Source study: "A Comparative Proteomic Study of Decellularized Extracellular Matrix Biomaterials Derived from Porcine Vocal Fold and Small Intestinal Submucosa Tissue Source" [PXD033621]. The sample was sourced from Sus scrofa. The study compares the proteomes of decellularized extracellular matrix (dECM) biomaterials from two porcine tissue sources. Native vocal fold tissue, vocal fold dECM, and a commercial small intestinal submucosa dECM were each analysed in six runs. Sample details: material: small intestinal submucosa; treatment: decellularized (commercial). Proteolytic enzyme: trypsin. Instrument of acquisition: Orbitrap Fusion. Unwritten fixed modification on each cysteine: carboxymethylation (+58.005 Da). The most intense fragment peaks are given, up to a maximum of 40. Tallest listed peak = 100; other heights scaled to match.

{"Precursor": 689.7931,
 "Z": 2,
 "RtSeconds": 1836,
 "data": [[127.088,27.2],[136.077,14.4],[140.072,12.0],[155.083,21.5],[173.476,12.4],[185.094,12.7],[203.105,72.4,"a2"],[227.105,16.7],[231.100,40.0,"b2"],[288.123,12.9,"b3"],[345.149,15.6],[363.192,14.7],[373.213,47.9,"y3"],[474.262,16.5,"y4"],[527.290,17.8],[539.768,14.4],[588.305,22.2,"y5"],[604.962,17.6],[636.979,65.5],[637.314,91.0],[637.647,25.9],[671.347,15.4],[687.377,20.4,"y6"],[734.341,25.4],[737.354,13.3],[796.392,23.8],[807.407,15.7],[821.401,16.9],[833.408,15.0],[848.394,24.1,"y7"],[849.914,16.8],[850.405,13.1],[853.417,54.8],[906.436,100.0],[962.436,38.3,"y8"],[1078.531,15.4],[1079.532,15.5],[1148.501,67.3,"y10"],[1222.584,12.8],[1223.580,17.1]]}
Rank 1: TEGENCVNTPEK, probability 0.99
Modifications: only the fixed ones | Elemental formula: C54H87N15O25S | Calculated monoisotopic mass: 1377.5718 Da | Explained intensity: 33% | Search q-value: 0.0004 | Observed mass: 1377.572 Da | Order not shown by the fragments: T1-E2, P10-K12